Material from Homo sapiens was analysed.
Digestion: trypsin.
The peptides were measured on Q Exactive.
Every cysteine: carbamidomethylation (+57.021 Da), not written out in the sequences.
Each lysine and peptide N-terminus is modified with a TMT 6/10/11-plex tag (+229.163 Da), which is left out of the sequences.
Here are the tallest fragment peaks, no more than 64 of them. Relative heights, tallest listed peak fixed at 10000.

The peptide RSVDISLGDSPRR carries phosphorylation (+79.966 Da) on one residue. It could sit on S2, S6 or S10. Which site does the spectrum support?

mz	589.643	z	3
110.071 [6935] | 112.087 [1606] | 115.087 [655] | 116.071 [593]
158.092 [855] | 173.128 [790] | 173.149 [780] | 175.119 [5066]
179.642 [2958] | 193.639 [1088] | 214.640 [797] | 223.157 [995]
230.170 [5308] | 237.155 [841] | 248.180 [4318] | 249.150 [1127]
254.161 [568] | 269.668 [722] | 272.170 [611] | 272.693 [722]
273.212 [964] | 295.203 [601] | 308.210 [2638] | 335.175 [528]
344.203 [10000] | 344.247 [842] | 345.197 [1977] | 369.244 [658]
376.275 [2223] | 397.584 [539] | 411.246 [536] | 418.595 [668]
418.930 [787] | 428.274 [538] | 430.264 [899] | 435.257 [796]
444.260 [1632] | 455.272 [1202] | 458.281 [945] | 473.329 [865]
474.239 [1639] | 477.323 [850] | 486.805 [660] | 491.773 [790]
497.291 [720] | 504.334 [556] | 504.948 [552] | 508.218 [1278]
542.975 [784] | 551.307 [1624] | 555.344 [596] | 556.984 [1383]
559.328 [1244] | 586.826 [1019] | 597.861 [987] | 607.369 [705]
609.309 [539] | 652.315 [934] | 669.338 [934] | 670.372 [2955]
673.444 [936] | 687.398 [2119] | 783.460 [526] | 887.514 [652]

When tested against b6++ at 444.260, b9++ at 586.826 and b6 at 887.514, the placement at S10 holds and the placement at S6 does not. Looking at b4++ at 344.203, b6++ at 444.260 and b4 at 687.398, the match is with S10, not with S2. The site is S10: RSVDISLGDS[+79.9663]PRR.

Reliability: 99%
Identified fragments:
ion	m/z
b4++	344.203
whole tag	230.170
y1	175.119
b4-NH3	670.372
b4	687.398
b6++	444.260
imm(R-NH3)	112.087
prec-H3PO4+++	556.984
y4-H3PO4++	249.150
b1++	193.639
b9++	586.826
y6-H3PO4	669.338
y1-NH3	158.092
b2++	237.155
y3++	214.640
b6-H2O++	435.257
y9-H3PO4++	491.773
y4-H3PO4	497.291
b6	887.514
b3-NH3	555.344
y3	428.274
y3-NH3	411.246
y6-H3PO4++	335.175
b5-NH3	783.460